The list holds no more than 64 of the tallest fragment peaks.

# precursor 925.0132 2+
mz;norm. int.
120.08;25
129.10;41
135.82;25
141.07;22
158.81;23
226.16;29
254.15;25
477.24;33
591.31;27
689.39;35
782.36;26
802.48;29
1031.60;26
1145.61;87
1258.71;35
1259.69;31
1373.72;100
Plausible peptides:
- LSFKDIDEVILVGGSTR, 90%
Intensity explained: 60%; Cleavages seen: 6 of 16; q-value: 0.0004
Fragment assignments:
477.24: y5
689.39: y7 +LV
802.48: y8 +I
1145.61: y11 +DEV
1258.71: y12 +I
1373.72: y13 +D
591.31: b5
120.08: Imm-F

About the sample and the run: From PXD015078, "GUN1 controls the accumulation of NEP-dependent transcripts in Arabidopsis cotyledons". Origin (species): Arabidopsis thaliana. Sample details: strain: Col-0; genotype: wild type; material: seedlings (cotyledons); treatment: lincomycin; time: 6 days after sowing; extract: soluble protein fraction. The protein sample was treated with trypsin for digestion. For these measurements the instrument was Q Exactive.